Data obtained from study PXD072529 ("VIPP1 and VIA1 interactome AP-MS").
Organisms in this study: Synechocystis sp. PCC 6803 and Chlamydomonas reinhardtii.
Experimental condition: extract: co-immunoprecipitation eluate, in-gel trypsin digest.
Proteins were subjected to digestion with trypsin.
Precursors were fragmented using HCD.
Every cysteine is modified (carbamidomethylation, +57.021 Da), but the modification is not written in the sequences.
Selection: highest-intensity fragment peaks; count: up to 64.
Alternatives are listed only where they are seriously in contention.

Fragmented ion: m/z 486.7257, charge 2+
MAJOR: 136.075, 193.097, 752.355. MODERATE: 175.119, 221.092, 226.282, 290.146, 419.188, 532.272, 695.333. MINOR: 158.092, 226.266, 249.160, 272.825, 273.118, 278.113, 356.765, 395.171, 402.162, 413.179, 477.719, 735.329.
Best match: GYGYLEDR (0.99)
Chemical formula: C43H61N11O15
Monoisotopic mass: 971.4349 Da
Mass error: +2.0 ppm
Intensity explained: 91%
Backbone bonds with an ion: 6 of 7
Precursor neutral mass: 971.437 Da
Residues whose order the peaks leave open: G1-Y2
Peak annotations:
ion	m/z
a2	193.097
y6	752.355
imm(Y)	136.075
y4	532.272
y1	175.119
b2	221.092
y2	290.146
y5	695.333
y3	419.188
b3	278.113
p-H2O 2+	477.719
y2-NH3	273.118
y6-NH3	735.329
y3-NH3	402.162
y1-NH3	158.092